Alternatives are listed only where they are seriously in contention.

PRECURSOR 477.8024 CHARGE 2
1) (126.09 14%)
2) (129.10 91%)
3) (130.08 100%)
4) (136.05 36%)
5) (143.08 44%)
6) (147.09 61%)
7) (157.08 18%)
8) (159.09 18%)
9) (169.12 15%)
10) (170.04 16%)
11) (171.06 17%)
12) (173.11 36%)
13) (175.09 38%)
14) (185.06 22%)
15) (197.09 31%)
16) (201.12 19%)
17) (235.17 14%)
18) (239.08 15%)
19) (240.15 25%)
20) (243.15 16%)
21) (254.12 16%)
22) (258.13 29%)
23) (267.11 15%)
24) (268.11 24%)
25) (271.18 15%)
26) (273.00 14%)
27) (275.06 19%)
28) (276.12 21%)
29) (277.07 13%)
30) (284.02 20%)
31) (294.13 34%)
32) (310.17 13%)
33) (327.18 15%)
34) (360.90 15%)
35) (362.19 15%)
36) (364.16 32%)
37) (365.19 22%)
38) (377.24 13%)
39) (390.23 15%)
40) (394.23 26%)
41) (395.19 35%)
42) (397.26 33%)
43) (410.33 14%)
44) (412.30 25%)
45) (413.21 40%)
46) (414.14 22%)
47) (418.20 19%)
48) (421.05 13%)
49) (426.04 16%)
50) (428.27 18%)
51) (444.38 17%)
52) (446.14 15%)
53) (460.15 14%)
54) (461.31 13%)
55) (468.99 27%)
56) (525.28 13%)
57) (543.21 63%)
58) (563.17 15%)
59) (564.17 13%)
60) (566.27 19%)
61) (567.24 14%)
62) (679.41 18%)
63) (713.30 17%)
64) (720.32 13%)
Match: K[Acetyl]LKPGLEK
Confidence: moderate
Runners-up: [Acetyl]-KLKPGLEK - very low; KLK[Acetyl]PGLEK - very low
Too few site-determining ions to place the modification firmly.
Protein: 2',3'-cyclic-nucleotide 3'-phosphodiesterase (Cnp, P13233)
Residues: 175-182
Observed mass: 953.590 Da
Ion assignments (best match):
- y(1) +K, 147.09
- y(2) +E, 276.12
- y(4) +GL, 446.14
- y(5) +P, 543.21
- b(3) +K[Acetyl]LK, 412.30
- b(5) +PG, 566.27
- b(6) +L, 679.41
- y(1)-H2O, 129.10
- y(2)-H2O, 258.13
- y(5)-H2O, 525.28
- b(2)-NH3, 267.11
- b(3)-H2O, 394.23
- b(3)-NH3, 395.19
- a(1), 143.08
- parent-H2O++, 468.99

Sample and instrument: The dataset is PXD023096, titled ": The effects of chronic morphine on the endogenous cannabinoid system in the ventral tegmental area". The sample derives from Rattus norvegicus. The experiment used Orbitrap Fusion Lumos as its mass spectrometer. Fragment m/z values are accurate only to about 0.5.